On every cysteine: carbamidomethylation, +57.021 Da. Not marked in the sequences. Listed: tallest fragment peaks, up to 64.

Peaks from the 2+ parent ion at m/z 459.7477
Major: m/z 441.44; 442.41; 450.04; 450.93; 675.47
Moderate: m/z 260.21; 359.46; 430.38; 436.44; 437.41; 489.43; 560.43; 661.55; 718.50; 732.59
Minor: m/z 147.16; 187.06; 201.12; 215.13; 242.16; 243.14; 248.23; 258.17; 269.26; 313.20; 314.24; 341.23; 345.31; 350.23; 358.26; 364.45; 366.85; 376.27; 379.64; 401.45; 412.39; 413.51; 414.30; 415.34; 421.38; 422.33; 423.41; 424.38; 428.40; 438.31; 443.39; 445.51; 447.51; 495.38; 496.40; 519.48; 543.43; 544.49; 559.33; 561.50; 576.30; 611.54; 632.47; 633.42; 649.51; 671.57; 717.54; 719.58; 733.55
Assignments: 147.16 y1 +K, 248.23 y2 +T, 376.27 y3 +Q, 489.43 y4 +L, 560.43 y5 +A, 661.55 y6 +T, 732.59 y7 +A, 258.17 b3 +ADA, 430.38 b5 +TA, 671.57 b7 +LQ, 341.23 b4-H2O, 412.39 b5-H2O, 450.93 parent-H2O 2+, 561.50 y5 iso1, 733.55 y7 iso1
Best match: ADATALQTK
Match confidence: secure
Runners-up: -
Mods: none | Monoisotopic mass: 917.4818 Da | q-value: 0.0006 | Source protein: tRNA uridine 5-carboxymethylaminomethyl modification enzyme MnmG (mnmG1, Q6MRU5) | Residues: 72-80 | Precursor neutral mass: 917.481 Da | Cleavage: one end was not made by the enzyme | Stretches of unproven order: A1-D2

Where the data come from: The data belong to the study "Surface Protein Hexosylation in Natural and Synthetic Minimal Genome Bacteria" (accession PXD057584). Organisms in this study: Mycoplasmoides genitalium G37 and Mycoplasma mycoides subsp. capri str. GM12. Sample conditions: strain: JCVI-Syn3A; material: membrane-enriched cell fraction; genotype: synthetic minimal genome; medium: SP4 medium with 3 mg/mL maltose; time: stationary phase; extract: trypsin/Lys-C digest, C18 cleanup. The protease here was trypsin. Spectrometer: LTQ Orbitrap Velos Pro. Low-resolution MS/MS; allow 0.5 m/z on fragment masses.